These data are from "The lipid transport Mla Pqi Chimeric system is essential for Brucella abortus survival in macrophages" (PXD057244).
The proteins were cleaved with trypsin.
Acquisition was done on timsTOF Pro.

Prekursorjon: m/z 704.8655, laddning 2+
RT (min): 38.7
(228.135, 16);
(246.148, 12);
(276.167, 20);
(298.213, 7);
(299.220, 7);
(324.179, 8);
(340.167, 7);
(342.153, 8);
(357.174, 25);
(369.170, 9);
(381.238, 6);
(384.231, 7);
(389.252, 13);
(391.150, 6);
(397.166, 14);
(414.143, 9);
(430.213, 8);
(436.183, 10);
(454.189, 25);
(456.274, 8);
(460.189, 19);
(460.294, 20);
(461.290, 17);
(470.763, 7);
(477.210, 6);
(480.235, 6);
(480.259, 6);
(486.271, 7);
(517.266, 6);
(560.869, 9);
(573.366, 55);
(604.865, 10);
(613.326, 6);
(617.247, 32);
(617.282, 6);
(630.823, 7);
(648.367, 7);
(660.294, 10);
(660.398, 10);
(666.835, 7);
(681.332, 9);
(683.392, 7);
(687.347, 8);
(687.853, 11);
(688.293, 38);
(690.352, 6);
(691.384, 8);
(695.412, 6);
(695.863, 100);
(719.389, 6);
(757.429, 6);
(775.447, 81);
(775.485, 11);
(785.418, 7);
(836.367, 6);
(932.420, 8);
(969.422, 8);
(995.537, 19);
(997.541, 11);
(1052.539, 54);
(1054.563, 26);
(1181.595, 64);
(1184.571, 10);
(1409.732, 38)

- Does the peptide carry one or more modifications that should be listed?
  No, nothing to report.

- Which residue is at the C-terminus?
  Arginine, symbol R.

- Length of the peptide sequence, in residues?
  Its length is 13 residues.

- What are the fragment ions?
  precursor-18^2 (695.863) | y7 (775.447) | y11 (1181.595) | y5 (573.366) | y10 (1052.539) | b7-17 (688.293) | b6-17 (617.247) | b5-17 (454.189) | b3 (357.174) | y4 (460.294) | y2 (276.167) | y9 (995.537) | b2 (228.135) | b4-17 (397.166) | y3 (389.252) | b9-17 (932.420) | internal LAL (298.213) | b8 (836.367) | y7-18 (757.429)

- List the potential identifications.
  - QVEGGYAMLALTR [near certain]

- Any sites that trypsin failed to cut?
  Count: 0.

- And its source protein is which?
  Amidophosphoribosyltransferase (purF, Q57ES1), residues 163 to 175.

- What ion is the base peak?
  The annotation at m/z 695.863 is precursor-18^2, which stands for the whole peptide after loss of water.